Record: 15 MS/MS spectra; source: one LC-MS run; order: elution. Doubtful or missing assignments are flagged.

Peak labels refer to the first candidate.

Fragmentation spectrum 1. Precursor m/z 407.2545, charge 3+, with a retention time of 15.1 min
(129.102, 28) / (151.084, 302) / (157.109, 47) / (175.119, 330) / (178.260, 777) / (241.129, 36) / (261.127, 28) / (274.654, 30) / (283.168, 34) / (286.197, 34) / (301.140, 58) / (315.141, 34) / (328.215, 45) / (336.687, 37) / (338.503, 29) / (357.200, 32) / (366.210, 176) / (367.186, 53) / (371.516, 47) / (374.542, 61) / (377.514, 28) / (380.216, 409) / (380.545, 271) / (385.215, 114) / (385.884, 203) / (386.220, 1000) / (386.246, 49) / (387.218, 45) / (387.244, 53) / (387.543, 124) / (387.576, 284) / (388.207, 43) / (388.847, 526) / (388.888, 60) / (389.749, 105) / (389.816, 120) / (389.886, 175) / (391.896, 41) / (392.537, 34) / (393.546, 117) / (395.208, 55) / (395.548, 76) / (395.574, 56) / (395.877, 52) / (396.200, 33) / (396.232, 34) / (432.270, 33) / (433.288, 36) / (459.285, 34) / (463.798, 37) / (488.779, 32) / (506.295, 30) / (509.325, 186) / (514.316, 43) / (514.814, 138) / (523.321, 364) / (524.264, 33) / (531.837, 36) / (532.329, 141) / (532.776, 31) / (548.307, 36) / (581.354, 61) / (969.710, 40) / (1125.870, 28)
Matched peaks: 523.321 b9++, 175.119 y1+, 532.329 y9++, 514.814 b9-NH3++, 157.109 y1-H2O+, 328.215 b6++, 514.316 b9-H2O++, 241.129 b2-NH3+, 548.307 y4-NH3+, 283.168 y4++, 396.232 b4-H2O+, 432.270 y7++, 274.654 y4-NH3++
Ranked matches:
1. RTVGKLPRHR (fair, 70%)

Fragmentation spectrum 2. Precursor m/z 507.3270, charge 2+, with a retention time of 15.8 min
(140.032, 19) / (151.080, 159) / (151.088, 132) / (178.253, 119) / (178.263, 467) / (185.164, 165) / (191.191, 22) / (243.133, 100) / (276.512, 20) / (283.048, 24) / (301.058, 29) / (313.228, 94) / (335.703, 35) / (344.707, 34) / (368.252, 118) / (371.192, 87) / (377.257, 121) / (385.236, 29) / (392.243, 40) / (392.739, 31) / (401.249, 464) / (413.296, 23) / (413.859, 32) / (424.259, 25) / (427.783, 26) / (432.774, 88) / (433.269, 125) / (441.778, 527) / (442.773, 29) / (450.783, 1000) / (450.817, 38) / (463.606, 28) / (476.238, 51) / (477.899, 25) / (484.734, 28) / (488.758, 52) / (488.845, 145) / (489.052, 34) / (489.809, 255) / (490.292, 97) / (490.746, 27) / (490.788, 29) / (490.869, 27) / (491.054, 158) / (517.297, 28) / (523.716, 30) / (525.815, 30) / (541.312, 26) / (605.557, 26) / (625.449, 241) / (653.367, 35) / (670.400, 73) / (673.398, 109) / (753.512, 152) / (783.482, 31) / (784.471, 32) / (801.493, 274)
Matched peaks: 450.783 y7++, 441.778 b7++, 401.249 y6++, 801.493 y6+, 625.449 b5+, 185.164 a2+, 753.512 b6+, 433.269 b7-NH3++, 377.257 b6++, 368.252 b6-H2O++, 673.398 y5+, 243.133 y2-H2O+, 313.228 b5++, 432.774 b7-H2O++, 371.192 y3-H2O+, 392.243 y6-H2O++, 784.471 y6-NH3+, 783.482 y6-H2O+, 392.739 y6-NH3++, 517.297 y4+, 413.296 internal KRK
Ranked matches:
1. LVKRKQEL (firm, 98%)
Stretches of unproven order: none

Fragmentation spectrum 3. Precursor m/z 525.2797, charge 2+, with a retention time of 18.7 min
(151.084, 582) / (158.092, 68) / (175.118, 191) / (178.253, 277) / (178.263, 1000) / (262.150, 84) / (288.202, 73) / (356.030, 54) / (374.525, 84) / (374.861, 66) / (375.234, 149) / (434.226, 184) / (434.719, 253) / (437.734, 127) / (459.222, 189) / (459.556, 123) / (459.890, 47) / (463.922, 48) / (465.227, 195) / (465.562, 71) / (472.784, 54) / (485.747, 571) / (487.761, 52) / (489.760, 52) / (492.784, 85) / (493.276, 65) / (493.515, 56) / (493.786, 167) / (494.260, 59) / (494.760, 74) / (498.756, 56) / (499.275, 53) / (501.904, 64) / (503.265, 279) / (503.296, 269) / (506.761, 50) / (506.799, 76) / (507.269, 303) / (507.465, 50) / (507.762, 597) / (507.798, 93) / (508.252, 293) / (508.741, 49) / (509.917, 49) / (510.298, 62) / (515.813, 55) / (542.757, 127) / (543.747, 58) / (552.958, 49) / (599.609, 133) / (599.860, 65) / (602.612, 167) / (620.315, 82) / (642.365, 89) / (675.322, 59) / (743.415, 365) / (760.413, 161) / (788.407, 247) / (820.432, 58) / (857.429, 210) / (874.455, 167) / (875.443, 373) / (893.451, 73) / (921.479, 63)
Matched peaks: 875.443 b8+, 743.415 y6-NH3+, 503.296 y4+, 788.407 b7+, 857.429 b8-H2O+, 175.118 y1+, 874.455 y7-NH3+, 760.413 a7+, 375.234 y3+, 437.734 y7-NH3++, 642.365 y5-NH3+, 262.150 y2+, 158.092 y1-NH3+, 675.322 b6+, 487.761 y8-H2O++
Ranked matches:
1. GTMTRQISR (good, 85%)
Stretches of unproven order: G1-R5

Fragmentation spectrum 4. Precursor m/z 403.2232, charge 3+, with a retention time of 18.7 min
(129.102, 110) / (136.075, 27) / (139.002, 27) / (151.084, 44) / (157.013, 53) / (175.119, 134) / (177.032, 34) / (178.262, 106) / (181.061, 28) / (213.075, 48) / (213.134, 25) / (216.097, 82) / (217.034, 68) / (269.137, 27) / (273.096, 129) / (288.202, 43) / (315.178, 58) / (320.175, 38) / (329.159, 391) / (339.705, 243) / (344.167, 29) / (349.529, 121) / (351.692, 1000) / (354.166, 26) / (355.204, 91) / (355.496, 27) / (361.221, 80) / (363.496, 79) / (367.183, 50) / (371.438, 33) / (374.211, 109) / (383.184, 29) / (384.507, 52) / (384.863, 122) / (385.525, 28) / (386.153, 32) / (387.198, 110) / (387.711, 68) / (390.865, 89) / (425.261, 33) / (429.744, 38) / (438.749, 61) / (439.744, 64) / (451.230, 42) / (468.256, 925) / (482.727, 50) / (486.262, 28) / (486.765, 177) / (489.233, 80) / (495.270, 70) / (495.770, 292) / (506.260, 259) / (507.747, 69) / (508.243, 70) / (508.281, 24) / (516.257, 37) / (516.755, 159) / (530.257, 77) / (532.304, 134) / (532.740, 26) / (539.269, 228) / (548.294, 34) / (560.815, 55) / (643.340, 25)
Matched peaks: 468.256 y8++, 339.705 y5++, 175.119 y1+, 532.304 y9++, 374.211 y10+++, 355.204 y9+++, 530.257 b6+, 439.744 y7++, 560.815 y10++, 548.294 y4-NH3+, 136.075 Y immonium, 643.340 b7+
Ranked matches:
1. SGKGAELYARR (firm, 99%)
Stretches of unproven order: A5-E6, Y8-R10

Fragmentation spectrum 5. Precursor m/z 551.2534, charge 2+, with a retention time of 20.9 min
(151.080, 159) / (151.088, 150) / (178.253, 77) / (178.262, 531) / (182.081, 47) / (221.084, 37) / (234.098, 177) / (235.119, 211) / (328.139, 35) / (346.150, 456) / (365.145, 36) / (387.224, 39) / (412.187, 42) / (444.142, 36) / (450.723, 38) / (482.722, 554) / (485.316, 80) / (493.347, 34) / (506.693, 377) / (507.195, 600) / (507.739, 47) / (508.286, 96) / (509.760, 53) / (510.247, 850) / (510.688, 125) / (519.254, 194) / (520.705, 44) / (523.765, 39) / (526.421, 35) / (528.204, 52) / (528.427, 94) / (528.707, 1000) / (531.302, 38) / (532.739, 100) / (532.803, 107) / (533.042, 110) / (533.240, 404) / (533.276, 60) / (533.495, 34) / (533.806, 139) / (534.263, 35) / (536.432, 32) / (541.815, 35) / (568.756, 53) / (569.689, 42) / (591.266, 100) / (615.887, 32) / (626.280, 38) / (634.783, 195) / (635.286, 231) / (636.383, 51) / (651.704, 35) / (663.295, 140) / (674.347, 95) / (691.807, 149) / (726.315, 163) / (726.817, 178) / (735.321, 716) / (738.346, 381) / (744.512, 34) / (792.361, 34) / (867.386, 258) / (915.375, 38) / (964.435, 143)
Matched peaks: none made
Ranked matches: no confident match

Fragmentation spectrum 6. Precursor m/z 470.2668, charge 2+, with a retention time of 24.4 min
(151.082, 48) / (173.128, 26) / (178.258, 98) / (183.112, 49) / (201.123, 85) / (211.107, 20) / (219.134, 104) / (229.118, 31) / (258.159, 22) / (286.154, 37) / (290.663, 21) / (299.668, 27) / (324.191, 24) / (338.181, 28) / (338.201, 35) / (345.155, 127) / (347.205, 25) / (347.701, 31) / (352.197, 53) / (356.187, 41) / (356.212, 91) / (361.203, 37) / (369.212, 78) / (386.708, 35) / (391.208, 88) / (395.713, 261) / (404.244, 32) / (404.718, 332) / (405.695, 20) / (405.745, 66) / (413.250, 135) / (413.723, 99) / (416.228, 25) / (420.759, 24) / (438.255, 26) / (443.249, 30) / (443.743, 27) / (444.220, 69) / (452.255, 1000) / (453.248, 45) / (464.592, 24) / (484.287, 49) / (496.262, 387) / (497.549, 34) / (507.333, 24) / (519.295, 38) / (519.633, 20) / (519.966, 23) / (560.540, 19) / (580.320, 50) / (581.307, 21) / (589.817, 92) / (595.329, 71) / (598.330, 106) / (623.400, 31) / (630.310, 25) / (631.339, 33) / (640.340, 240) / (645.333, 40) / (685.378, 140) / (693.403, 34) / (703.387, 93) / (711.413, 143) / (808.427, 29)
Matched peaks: 404.718 b7++, 395.713 b7-H2O++, 711.413 y6+, 598.330 y5+, 219.134 y2+, 703.387 b6-H2O+, 356.212 y6++, 201.123 a2+, 405.745 y7++, 352.197 b6-H2O++, 580.320 y5-H2O+, 484.287 y4+, 361.203 b6++, 693.403 y6-H2O+, 347.701 y6-NH3++, 229.118 b2+, 808.427 b7+, 338.181 y3-H2O+, 299.668 y5++, 347.205 y6-H2O++, 324.191 b3-H2O+, 290.663 y5-H2O++, 581.307 y5-NH3+, 211.107 b2-H2O+
Ranked matches:
1. EVLNKHSL (firm, 99%)
Stretches of unproven order: K5-H6
Likely co-fragmented peptide: SAWVPSHR (2+), giving 345.155 b3+, 444.220 b4+, 496.262 y4+, 595.329 y5+

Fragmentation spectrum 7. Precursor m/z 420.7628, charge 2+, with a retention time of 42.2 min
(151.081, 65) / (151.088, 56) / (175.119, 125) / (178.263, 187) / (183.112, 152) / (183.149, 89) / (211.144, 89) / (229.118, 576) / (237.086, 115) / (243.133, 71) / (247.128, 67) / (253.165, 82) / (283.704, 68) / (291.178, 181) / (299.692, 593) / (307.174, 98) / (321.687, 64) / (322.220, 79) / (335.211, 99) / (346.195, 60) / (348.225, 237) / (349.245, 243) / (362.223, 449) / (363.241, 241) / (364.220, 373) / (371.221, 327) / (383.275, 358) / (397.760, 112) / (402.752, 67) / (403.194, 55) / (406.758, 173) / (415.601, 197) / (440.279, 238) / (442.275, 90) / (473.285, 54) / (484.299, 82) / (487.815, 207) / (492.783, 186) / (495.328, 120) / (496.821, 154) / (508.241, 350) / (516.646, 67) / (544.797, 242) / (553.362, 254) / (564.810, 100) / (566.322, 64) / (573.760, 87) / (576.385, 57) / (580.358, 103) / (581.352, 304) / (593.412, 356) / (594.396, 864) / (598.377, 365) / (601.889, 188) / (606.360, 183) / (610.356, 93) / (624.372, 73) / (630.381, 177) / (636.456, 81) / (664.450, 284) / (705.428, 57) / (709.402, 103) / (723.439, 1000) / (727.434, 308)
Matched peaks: 723.439 b7+, 594.396 b6+, 229.118 y2-H2O+, 362.223 b7++, 364.220 y7++, 727.434 y7+, 630.381 y6+, 495.328 b5+, 610.356 internal PKGVVE, 211.144 b2+, 183.149 a2+, 247.128 y2+, 346.195 y3+, 705.428 b7-H2O+, 576.385 b6-H2O+
Ranked matches:
1. LPKGVVEV (good, 90%)
Stretches of unproven order: K3-V5
Likely co-fragmented peptide: RLLPLAPGRLR (3+), giving 175.119 y1+, 383.275 b3+, 593.412 b5+, 598.377 y5+, 664.450 b6+

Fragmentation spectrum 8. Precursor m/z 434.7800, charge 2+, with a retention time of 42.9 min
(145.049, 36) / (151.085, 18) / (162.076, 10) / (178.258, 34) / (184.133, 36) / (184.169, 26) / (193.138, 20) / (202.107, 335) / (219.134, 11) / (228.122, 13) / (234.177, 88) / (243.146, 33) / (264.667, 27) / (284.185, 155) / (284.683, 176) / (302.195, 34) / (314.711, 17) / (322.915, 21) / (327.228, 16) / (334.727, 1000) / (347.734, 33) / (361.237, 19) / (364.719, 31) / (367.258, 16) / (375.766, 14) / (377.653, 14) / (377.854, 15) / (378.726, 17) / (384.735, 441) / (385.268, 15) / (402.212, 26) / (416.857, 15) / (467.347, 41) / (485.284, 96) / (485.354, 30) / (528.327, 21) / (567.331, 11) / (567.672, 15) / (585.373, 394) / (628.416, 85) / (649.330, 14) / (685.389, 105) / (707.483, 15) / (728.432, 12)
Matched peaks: none made
Ranked matches: no reliable match

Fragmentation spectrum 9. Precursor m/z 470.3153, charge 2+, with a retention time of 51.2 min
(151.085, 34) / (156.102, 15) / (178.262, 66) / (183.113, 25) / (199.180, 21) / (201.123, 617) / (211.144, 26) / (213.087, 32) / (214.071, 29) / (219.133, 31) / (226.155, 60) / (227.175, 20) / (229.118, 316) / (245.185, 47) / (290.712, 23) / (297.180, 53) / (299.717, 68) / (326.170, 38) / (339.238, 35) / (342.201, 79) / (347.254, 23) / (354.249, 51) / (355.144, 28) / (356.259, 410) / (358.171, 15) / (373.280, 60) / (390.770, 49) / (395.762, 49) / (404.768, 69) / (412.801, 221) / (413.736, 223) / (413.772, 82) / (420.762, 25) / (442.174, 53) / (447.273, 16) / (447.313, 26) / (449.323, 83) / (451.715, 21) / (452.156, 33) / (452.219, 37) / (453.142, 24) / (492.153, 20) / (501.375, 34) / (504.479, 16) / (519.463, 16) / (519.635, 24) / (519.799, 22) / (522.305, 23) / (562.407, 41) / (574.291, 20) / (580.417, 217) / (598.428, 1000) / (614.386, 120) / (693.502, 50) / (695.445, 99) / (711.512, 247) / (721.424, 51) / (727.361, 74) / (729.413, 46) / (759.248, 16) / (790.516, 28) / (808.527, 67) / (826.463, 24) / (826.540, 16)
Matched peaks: 598.428 y5+, 201.123 a2+, 356.259 y6++, 229.118 b2+, 711.512 y6+, 412.801 y7++, 695.445 b6+, 342.201 b3+, 404.768 b7++, 299.717 y5++, 808.527 b7+, 226.155 internal PK, 373.280 y3+, 354.249 internal PKK, 395.762 b7-H2O++, 245.185 y2+, 339.238 internal LPK, 501.375 y4+, 790.516 b7-H2O+, 211.144 internal LP, 227.175 y2-H2O+
Ranked matches:
1. DILPKKIL (firm, 98%)
Stretches of unproven order: none

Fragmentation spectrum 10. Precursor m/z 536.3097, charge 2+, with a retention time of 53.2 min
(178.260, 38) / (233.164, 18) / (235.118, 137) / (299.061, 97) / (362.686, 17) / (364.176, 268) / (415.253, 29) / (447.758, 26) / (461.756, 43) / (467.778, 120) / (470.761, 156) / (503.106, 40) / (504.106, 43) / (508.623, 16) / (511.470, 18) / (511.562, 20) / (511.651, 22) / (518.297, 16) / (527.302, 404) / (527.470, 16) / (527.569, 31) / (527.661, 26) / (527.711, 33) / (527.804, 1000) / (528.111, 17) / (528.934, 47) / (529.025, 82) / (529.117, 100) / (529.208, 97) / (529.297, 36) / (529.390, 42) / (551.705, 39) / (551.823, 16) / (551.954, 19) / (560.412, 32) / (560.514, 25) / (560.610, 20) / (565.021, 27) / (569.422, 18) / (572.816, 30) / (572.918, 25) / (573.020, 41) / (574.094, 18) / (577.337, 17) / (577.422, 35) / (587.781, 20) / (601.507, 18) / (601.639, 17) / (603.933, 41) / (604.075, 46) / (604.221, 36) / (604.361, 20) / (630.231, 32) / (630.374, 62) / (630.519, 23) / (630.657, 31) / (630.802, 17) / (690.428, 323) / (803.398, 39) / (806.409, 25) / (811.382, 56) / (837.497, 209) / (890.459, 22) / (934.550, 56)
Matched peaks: 527.302 parent-H2O++, 690.428 y6+, 364.176 b3-H2O+, 837.497 y7+, 470.761 b8++, 235.118 b2+, 467.778 y8++, 934.550 y8+, 461.756 b8-H2O++, 362.686 b6-H2O++
Ranked matches:
1. HPFFGRVVL (fair, 80%)

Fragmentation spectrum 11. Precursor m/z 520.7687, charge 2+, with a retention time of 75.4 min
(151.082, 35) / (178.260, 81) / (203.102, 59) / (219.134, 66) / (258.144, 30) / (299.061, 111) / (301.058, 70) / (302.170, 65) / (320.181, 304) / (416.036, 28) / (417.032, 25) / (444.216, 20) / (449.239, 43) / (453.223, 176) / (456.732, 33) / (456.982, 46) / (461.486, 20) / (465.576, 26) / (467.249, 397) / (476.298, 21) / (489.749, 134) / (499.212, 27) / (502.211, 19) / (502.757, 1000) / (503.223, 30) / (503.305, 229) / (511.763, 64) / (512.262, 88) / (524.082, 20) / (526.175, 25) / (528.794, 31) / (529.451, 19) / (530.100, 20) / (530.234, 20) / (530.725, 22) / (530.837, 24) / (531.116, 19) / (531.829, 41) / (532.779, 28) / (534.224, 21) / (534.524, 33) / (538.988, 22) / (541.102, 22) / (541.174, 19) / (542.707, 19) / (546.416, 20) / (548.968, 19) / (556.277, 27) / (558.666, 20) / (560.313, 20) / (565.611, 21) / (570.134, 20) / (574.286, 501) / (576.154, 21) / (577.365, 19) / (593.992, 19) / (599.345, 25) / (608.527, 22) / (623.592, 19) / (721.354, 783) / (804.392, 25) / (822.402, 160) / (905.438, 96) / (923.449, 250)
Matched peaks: 721.354 b6+, 574.286 b5+, 467.249 y4+, 320.181 y3+, 923.449 b8+, 822.402 b7+, 905.438 b8-H2O+, 219.134 y2+, 302.170 y3-H2O+, 511.763 parent-H2O++, 203.102 internal TT, 449.239 y4-H2O+, 556.277 b5-H2O+, 804.392 b7-H2O+
Ranked matches:
1. FPETVFTTV (good, 90%)
Stretches of unproven order: F1-V5

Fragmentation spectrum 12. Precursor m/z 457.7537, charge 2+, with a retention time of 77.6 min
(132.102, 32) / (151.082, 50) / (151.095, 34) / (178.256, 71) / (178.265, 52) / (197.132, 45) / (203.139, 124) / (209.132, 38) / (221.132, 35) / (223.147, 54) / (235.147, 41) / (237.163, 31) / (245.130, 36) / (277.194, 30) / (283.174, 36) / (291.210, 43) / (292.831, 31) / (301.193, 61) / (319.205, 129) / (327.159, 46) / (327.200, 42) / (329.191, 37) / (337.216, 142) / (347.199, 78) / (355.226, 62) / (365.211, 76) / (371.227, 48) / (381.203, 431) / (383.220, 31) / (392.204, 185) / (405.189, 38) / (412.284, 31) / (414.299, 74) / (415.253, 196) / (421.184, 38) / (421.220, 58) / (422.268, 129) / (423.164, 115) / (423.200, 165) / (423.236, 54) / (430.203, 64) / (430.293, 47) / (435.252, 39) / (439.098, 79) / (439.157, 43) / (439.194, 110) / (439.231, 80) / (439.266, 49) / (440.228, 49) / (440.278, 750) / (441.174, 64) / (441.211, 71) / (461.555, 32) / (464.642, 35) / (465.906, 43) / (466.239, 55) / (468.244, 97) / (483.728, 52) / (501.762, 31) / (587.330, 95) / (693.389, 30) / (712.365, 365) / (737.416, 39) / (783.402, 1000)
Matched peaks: 783.402 b8+, 712.365 b7+, 203.139 y2+, 468.244 b5+, 132.102 y1+
Ranked matches:
1. LPAADPFAL (speculative, 35%)

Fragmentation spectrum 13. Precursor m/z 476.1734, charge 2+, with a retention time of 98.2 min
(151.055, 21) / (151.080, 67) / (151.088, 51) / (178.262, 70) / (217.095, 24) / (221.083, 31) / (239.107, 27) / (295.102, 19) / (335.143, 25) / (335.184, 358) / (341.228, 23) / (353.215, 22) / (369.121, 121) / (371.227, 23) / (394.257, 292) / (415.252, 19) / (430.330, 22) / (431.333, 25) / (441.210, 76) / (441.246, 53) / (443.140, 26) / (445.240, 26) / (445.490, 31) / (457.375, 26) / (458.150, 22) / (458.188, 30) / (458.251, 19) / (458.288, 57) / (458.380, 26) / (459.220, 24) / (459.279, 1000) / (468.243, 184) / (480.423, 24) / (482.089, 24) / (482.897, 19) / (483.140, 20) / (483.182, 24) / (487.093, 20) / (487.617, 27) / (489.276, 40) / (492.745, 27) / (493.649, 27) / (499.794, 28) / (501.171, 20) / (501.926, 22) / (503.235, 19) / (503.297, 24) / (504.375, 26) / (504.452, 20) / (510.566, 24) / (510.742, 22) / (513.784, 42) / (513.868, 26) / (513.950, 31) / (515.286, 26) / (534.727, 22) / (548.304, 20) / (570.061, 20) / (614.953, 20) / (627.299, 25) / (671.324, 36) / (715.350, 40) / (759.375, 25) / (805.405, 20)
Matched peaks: none made
Ranked matches: unidentified

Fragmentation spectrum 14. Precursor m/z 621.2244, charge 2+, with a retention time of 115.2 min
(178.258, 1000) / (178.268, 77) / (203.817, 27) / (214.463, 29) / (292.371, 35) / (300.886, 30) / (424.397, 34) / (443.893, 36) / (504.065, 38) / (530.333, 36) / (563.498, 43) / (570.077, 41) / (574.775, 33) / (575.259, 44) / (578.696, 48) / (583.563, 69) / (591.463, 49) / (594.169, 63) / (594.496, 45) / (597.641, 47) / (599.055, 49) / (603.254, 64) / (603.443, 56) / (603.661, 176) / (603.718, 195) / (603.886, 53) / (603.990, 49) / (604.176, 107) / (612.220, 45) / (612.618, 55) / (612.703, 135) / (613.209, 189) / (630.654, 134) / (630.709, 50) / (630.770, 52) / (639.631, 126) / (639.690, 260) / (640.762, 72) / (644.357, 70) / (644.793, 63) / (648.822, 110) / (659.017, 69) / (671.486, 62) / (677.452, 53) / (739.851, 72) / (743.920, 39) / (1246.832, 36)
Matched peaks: none made
Ranked matches: unassigned

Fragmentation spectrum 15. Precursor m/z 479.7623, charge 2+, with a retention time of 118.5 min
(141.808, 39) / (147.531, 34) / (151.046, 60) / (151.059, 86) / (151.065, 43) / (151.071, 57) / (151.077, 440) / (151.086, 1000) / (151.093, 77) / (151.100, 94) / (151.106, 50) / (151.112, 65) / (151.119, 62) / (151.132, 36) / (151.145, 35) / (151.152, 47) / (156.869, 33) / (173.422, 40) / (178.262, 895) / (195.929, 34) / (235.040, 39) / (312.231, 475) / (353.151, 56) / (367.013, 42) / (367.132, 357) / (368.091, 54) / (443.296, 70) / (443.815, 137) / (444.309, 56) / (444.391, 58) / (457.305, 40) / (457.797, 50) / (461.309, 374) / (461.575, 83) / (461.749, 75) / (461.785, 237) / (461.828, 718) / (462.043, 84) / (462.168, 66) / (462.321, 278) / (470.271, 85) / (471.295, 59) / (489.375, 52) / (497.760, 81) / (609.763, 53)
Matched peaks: none made
Ranked matches: unidentified

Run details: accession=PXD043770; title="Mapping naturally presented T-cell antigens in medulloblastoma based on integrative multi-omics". The biological material was derived from Homo sapiens. A protease was not used on the sample before the peptides were measured. Measured on Orbitrap Fusion Lumos (CID).